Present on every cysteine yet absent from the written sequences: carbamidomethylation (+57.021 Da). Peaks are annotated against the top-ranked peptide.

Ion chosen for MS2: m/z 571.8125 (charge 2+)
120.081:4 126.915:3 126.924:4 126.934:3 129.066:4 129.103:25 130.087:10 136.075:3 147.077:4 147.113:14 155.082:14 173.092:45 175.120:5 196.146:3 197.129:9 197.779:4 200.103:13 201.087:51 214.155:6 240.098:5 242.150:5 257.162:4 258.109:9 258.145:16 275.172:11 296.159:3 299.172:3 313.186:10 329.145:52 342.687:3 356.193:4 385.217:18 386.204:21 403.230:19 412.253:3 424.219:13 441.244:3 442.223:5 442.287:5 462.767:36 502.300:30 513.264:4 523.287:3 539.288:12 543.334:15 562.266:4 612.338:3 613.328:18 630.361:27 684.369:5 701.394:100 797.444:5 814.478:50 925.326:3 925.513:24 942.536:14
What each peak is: y1-H2O (129.103); y1-NH3 (130.087); y1 (147.113); a2 (173.092); internal-AQ (200.103); b2 (201.087); internal-QL-CO (214.155); internal-EQ-H2O (240.098); internal-QL (242.150); y2-H2O (257.162); internal-EQ (258.109); y2-NH3 (258.145); y2 (275.172); internal-AQV (299.172); internal-QLA (313.186); b3 (329.145); y6-NH3++ (342.687); internal-QVQ (356.193); y3-H2O (385.217); y3-NH3 (386.204); y3 (403.230); internal-LAQV (412.253); b4-H2O (424.219); internal-QLAQ (441.244); y4 (502.300); b5 (513.264); y5-NH3 (613.328); y5 (630.361); y6-NH3 (684.369); y6 (701.394); y7-NH3 (797.444); y7 (814.478); y8-NH3 (925.513); y8 (942.536)
Best match: AEQLAQVQQK - 99%
Modified residues: none | Error: +1.1 ppm | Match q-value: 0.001 | Protein match: Tight junction protein ZO-1 (TJP1, A0A2B4RRX7) | Location: 712-721

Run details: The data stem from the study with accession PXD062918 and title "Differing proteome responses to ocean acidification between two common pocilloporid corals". Species of origin: Stylophora pistillata. Sample conditions: material: whole body tissue; treatment: seawater pCO2 ~940 ppm; time: 62 days; medium: seawater at 28 C; method: Q Exactive HF, label-free. The digestion used trypsin. The data were collected using HCD fragmentation.